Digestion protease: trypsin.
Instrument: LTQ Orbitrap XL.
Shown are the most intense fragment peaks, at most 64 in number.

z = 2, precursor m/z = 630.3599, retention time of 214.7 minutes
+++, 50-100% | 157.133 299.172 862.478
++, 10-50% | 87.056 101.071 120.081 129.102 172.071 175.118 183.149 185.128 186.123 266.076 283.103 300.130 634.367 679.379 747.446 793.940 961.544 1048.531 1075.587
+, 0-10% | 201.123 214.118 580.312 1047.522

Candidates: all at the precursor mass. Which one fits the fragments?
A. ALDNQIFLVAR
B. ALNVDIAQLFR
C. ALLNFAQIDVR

B: ALNVDIAQLFR.

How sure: 0.99
Peaks accounted for: {"862.48": "y7", "157.13": "a2", "299.17": "b3", "185.13": "b2", "101.07": "immonium Q", "634.37": "y5", "747.45": "y6", "1075.59": "y9", "186.12": "internal NV-CO", "175.12": "y1", "87.06": "immonium N", "961.54": "y8", "120.08": "immonium F", "679.38": "b7-H2O", "214.12": "internal NV"}